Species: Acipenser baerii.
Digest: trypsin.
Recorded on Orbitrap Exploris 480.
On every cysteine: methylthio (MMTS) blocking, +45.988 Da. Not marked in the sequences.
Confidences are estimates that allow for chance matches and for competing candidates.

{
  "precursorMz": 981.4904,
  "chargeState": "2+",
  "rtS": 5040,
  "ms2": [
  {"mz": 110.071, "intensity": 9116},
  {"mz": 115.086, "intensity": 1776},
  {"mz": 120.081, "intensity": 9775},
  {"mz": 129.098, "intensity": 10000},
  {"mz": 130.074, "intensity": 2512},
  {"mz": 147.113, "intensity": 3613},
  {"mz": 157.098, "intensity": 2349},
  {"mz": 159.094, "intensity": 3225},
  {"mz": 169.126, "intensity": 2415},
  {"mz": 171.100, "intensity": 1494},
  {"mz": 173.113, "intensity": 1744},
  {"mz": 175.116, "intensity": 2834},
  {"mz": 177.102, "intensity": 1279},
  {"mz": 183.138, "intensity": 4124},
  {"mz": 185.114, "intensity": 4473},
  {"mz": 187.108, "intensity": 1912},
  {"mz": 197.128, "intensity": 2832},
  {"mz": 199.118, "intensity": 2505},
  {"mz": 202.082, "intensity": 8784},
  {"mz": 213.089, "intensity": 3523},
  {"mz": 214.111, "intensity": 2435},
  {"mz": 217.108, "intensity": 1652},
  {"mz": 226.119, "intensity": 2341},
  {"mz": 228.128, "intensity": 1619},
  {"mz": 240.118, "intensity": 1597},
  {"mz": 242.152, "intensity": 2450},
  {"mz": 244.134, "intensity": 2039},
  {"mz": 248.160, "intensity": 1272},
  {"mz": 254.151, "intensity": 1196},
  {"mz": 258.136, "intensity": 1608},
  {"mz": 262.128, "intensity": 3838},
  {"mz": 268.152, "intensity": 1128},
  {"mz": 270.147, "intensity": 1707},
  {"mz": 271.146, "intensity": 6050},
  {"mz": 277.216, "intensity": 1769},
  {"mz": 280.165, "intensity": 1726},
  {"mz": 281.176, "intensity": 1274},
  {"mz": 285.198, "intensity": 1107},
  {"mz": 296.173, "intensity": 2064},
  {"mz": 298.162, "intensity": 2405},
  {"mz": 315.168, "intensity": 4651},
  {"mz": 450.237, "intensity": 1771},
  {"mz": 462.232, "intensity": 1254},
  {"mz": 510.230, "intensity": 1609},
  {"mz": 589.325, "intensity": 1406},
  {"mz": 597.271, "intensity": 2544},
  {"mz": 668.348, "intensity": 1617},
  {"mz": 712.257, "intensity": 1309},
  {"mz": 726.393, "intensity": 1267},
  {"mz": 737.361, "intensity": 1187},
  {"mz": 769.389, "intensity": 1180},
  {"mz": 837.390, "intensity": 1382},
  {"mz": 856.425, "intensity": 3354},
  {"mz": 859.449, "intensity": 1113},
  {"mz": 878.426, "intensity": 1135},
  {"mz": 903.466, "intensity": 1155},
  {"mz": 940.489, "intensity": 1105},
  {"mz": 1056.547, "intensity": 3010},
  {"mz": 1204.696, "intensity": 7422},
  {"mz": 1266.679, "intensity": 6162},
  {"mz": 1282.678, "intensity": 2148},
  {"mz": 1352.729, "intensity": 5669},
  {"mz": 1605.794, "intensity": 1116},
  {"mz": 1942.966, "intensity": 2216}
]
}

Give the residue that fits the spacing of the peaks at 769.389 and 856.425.
Gap: 87.036 | Match: serine (S) | Residue mass: 87.032

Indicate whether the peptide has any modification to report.
Yes, the peptide is modified: oxidation on M5.

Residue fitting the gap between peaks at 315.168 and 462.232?
Observed difference: 147.064. Matching residue: phenylalanine (F). Residue mass: 147.068.

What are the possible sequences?
SNIFM[+15.9949]SPISISTAFAMTK
P(correct): 99%
Other contenders: n/a

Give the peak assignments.
* 120.081 = imm. F
* 147.113 = y1
* 202.082 = b2
* 248.160 = y2
* 315.168 = b3
* 450.237 = y4
* 462.232 = b4
* 668.348 = y6
* 769.389 = y7
* 856.425 = y8
* 1056.547 = y10
* 1266.679 = y12

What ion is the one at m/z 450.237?
m/z 450.237, ion y4, the last 4 residues (AMTK), charge 1+.